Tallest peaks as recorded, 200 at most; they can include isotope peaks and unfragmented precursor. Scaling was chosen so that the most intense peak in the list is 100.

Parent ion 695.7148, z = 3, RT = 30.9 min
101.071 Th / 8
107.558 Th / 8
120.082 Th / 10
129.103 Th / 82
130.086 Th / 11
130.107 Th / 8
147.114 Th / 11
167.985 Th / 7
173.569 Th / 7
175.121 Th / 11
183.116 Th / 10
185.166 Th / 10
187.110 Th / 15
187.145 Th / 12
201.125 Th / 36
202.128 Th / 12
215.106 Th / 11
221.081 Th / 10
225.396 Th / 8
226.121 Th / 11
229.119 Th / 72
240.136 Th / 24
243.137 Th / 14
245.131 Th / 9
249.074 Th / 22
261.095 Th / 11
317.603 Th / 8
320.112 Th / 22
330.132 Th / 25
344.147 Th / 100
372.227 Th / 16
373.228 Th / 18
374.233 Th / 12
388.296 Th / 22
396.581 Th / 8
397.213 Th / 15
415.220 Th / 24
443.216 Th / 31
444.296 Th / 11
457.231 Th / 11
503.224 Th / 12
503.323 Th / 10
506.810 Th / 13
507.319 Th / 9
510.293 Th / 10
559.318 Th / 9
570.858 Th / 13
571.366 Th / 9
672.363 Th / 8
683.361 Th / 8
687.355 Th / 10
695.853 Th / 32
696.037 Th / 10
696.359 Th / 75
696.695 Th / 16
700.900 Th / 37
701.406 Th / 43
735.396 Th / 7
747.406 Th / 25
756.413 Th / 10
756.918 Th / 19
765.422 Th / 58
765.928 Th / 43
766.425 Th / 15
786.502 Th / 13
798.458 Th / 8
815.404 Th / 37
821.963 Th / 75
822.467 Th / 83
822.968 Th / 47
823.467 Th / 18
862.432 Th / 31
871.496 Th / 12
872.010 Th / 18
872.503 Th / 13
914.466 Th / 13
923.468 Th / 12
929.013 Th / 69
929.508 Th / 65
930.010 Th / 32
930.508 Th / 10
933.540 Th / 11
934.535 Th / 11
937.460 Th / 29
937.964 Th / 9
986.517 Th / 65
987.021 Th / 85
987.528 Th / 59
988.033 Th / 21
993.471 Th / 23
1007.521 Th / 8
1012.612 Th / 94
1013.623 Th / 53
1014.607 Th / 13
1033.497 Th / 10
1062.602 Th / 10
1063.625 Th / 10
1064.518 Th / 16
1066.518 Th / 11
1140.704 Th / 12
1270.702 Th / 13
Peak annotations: 147.11 (y1 +K), 388.30 (y3 +KL), 503.32 (y4 +D), 1012.61 (y9), 506.81 (y9(2+)), 1140.70 (y10 +K), 570.86 (y10(2+)), 700.90 (y12(2+) +ME), 765.42 (y13(2+) +E), 821.96 (y14(2+) +L), 871.50 (y15(2+) +V), 929.01 (y16(2+) +D), 986.52 (y17(2+) +D), 229.12 (b2 +ID), 344.15 (b3 +D), 443.22 (b4 +V), 129.10 (y1-18), 130.09 (y1-17), 756.41 (y13-18(2+)), 756.92 (y13-17(2+)), 201.13 (a2), 415.22 (a4), 187.11 (internal DV-28), 215.11 (internal DV), 243.14 (internal LE), 330.13 (internal DDV), 397.21 (internal PEGL), 457.23 (internal DVLE), 503.22 (internal LEME), 510.29 (internal PEGLI), 130.11 (y1-18+i), 202.13 (a2+i), 701.41 (y12(2+)+i), 765.93 (y13(2+)+i), 766.43 (y13(2+)+2i), 822.47 (y14(2+)+i), 822.97 (y14(2+)+2i), 823.47 (y14(2+)+3i), 929.51 (y16(2+)+i), 930.01 (y16(2+)+2i), 930.51 (y16(2+)+3i), 987.02 (y17(2+)+i), 987.53 (y17(2+)+2i), 988.03 (y17(2+)+3i), 1013.62 (y9+i)
Peptide call: IDDVLEMEKPEGLIDKLK
Conf.: almost certain
Competing matches: n/a
Modifications: none
Elemental formula: C92H157N21O31S
Monoisotopic mass: 2084.1075 Da
Explained intensity: 66%
Bonds covered: 11 of 17
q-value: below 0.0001
Protein match: Menaquinone biosynthesis decarboxylase (C3Y92_10255, A0A4P6HLL4)
Protein positions: 86-103
Precursor neutral mass: 2084.123 Da
Order not shown by the fragments: M7-E8, P10-I14, K16-L17

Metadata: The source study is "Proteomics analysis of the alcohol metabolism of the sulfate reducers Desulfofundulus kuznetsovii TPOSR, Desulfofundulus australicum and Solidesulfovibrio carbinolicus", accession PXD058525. Recorded for this sample: material: cells; genotype: wild type; treatment: electron donor: ethanol; dose: 20 mM; medium: sulfate basal medium with cobalt and vitamin B12; time: mid-exponential phase. Peptides were generated by digestion with trypsin. Acquisition details: instrument Orbitrap Exploris 480, fragmentation HCD.